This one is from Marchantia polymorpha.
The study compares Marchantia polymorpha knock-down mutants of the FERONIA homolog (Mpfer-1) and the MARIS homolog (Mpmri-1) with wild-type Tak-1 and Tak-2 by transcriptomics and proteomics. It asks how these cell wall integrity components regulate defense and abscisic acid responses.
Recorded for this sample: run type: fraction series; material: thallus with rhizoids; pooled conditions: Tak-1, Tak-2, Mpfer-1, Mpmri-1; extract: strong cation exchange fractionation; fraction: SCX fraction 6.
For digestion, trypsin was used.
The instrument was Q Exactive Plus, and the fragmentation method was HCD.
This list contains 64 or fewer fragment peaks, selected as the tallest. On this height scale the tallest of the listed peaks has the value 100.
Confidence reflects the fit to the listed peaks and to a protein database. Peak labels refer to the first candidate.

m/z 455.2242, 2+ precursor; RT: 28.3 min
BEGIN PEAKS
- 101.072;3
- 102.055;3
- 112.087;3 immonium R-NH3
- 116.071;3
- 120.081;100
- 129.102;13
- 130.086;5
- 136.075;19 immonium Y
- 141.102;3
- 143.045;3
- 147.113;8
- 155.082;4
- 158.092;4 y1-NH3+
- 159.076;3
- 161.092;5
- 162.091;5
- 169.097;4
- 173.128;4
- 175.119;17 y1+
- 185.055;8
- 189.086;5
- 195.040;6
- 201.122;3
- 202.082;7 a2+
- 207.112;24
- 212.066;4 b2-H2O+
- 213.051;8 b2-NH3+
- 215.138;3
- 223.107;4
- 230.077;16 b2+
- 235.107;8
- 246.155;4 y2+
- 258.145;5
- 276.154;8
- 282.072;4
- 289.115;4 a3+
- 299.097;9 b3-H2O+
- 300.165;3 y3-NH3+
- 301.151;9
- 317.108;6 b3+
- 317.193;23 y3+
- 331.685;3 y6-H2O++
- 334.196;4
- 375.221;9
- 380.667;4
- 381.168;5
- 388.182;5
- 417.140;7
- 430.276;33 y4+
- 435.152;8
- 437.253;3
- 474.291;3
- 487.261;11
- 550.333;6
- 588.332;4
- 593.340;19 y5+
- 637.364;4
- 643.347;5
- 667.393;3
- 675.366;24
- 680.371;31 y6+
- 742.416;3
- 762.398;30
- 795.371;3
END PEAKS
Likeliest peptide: DNSYIAAR
How sure: 99%
Monoisotopic mass: 908.4352 Da | Matched intensity: 35% | Measured neutral mass: 908.434 Da
Probably mixed in: FSSNVVEK (2+, m/z 455.24): 147.113: y1+; 235.107: b2+; 276.154: y2+; 375.221: y3+; 474.291: y4+; 588.332: y5+; 675.366: y6+; 762.398: y7+